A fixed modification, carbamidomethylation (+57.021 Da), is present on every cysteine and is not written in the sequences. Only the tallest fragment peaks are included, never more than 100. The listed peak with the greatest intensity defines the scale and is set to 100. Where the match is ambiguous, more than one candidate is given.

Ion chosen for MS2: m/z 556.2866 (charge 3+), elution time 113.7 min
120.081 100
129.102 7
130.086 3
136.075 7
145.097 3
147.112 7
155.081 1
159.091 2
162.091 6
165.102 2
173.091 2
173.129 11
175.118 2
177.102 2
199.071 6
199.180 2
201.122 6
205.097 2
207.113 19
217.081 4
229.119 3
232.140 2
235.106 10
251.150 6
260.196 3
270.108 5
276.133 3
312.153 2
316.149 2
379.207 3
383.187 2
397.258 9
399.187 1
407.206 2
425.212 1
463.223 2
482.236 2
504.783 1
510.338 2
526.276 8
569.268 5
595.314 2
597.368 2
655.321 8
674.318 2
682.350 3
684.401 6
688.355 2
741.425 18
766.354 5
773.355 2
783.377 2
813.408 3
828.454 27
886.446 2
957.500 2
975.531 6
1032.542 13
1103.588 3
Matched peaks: 147.112: y1 | 260.196: y2 | 397.258: y3 | 510.338: y4 | 597.368: y5 | 684.401: y6 | 741.425: y7 | 828.454: y8 | 975.531: y9 | 1032.542: y10 | 1103.588: y11 | 235.106: b2 | 463.223: b4 | 129.102: y1-H2O | 130.086: y1-NH3 | 957.500: y9-H2O | 674.318: b7-H2O | 207.113: a2 | 145.097: int TA-CO | 155.081: int TA-H2O | 173.091: int TA | 173.129: int SI-CO | 177.102: int GF-CO | 199.071: int DT-H2O | 201.122: int SI | 205.097: int GF | 217.081: int DT | 229.119: int ID | 251.150: int LH | 276.133: int AGF | 316.149: int SID | 425.212: int SSLH | 120.081: imm F
Peptide: FSIDTAGFSGSSLHIK [secure]
Modifications: none; Bonds covered: 13 of 15

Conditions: Proteins were subjected to digestion with trypsin. Mass spectrometer: Q Exactive Plus.